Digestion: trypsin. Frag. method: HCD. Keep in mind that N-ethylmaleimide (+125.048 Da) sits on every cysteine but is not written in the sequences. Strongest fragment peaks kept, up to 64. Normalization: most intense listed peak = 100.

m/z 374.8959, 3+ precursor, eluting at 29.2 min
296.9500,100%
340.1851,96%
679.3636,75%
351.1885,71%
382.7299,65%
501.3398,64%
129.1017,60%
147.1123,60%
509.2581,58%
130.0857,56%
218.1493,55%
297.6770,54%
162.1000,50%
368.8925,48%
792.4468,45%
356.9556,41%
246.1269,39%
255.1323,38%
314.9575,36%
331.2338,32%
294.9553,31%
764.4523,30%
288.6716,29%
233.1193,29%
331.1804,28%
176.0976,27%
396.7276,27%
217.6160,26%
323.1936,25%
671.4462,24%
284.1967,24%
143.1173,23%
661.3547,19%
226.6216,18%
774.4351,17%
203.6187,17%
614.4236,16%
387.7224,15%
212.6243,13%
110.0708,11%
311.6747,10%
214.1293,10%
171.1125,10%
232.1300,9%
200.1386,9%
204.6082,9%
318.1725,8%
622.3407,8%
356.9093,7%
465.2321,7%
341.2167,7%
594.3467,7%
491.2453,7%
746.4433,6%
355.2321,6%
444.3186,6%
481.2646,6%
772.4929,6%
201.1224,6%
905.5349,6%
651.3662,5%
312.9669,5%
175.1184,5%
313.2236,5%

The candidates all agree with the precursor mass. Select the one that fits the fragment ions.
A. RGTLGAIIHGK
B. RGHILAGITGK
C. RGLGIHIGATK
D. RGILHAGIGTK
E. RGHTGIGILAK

Candidate E, RGHTGIGILAK.

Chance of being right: 0.99
Ions assigned:
110.0708  imm(H)
129.1017  y1-H2O
130.0857  y1-NH3
143.1173  internal GI-CO
147.1123  y1
171.1125  internal GI
176.0976  b3++
200.1386  y2-H2O
201.1224  y2-NH3
214.1293  b2
217.6160  b4-H2O++
218.1493  y2
226.6216  b4++
246.1269  b5-H2O++
255.1323  b5++
284.1967  internal IGI
311.6747  b6++
313.2236  y3-H2O
323.1936  a3
331.1804  b7-H2O++
331.2338  y3
340.1851  b7++
341.2167  internal GIGI
351.1885  b3
355.2321  internal GILA
368.8925  prec-H2O+++
387.7224  b8-H2O++
396.7276  b8++
444.3186  y4
481.2646  a5
491.2453  b5-H2O
501.3398  y5
509.2581  b5
594.3467  a6
614.4236  y6
622.3407  b6
651.3662  a7
661.3547  b7-H2O
671.4462  y7
679.3636  b7
764.4523  a8
772.4929  y8
774.4351  b8-H2O
792.4468  b8
905.5349  b9